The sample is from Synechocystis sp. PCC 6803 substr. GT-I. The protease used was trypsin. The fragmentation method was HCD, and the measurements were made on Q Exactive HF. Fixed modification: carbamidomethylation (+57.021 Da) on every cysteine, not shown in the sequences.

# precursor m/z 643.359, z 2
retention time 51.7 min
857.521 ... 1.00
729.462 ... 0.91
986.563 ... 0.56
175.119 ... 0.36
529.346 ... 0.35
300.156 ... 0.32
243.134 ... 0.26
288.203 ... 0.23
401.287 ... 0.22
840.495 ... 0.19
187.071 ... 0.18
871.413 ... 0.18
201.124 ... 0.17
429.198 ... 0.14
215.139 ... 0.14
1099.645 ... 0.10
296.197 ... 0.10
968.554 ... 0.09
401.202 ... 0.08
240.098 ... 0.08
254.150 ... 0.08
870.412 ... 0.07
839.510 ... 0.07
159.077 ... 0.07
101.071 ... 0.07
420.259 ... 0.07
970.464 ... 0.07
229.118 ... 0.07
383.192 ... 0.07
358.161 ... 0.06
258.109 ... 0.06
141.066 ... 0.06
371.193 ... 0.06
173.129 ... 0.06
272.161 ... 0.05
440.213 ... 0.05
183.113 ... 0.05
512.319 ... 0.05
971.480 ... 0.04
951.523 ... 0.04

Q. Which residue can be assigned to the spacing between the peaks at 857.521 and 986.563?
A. A gap of 129.042 fits glutamate (E), residue mass 129.043.

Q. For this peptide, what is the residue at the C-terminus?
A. Arginine, symbol R.

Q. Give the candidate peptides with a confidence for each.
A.
* ADLEQSLQLLR, probability 0.99

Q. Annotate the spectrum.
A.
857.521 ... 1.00 [y7]
729.462 ... 0.91 [y6]
986.563 ... 0.56 [y8]
175.119 ... 0.36 [y1]
529.346 ... 0.35 [y4]
300.156 ... 0.32 [b3]
243.134 ... 0.26 [internal-LE]
288.203 ... 0.23 [y2]
401.287 ... 0.22 [y3]
840.495 ... 0.19 [y7-NH3]
187.071 ... 0.18 [b2]
871.413 ... 0.18 [?]
201.124 ... 0.17 [internal-SL]
429.198 ... 0.14 [b4]
215.139 ... 0.14 [internal-LE-CO]
1099.645 ... 0.10 [y9]
296.197 ... 0.10 [?]
968.554 ... 0.09 [y8-H2O]
401.202 ... 0.08 [a4]
240.098 ... 0.08 [internal-EQ-H2O]
254.150 ... 0.08 [?]
870.412 ... 0.07 [?]
839.510 ... 0.07 [y7-H2O]
159.077 ... 0.07 [a2]
101.071 ... 0.07 [immonium Q]
420.259 ... 0.07 [y7-H2O²⁺]
970.464 ... 0.07 [?]
229.118 ... 0.07 [internal-DL]
383.192 ... 0.07 [?]
358.161 ... 0.06 [internal-DLE]
258.109 ... 0.06 [internal-EQ]
141.066 ... 0.06 [?]
371.193 ... 0.06 [internal-LEQ]
173.129 ... 0.06 [internal-SL-CO]
272.161 ... 0.05 [a3]
440.213 ... 0.05 [?]
183.113 ... 0.05 [internal-SL-H2O]
512.319 ... 0.05 [y4-NH3]
971.480 ... 0.04 [?]
951.523 ... 0.04 [?]

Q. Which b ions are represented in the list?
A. b2, b3 and b4.